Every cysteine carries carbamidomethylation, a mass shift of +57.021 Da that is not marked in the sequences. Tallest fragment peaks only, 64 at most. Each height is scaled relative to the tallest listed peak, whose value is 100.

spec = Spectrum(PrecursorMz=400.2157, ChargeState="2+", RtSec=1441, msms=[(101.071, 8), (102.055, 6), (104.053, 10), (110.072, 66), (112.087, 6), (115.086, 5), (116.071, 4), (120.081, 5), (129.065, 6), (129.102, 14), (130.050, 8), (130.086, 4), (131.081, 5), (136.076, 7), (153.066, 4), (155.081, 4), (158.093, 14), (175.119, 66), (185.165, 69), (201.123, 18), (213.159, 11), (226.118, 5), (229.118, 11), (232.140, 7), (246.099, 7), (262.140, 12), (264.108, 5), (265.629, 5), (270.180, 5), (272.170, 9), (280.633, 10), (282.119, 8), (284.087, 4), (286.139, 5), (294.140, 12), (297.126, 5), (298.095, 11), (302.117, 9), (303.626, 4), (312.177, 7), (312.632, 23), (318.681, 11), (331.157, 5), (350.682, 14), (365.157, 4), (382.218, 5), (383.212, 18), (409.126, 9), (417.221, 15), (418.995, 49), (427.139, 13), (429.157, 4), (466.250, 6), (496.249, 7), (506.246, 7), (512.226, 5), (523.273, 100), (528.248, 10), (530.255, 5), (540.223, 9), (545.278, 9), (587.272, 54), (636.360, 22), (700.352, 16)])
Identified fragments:
m/z 175.12: y1
m/z 312.18: y2
m/z 383.21: y3
m/z 530.26: y4
m/z 265.63: y4 2+
m/z 587.27: y5
m/z 294.14: y5 2+
m/z 700.35: y6
m/z 350.68: y6 2+
m/z 213.16: b2
m/z 270.18: b3
m/z 417.22: b4
m/z 158.09: y1-NH3
m/z 466.25: y4-CH4SO
m/z 523.27: y5-CH4SO
m/z 262.14: y5-CH4SO 2+
m/z 636.36: y6-CH4SO
m/z 318.68: y6-CH4SO 2+
m/z 185.17: a2
m/z 104.05: imm. M
m/z 110.07: imm. H
m/z 112.09: imm. R-NH3
Candidates, best first:
  VLGM(+15.99)AHR (confidence 99%)
Calculated mass: 798.4170 Da | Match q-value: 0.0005 | Specificity: one end was not made by the enzyme | Order taken from the database: none

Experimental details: Cleaved with trypsin. The instrument in this experiment was Q Exactive HF; ions were fragmented by HCD.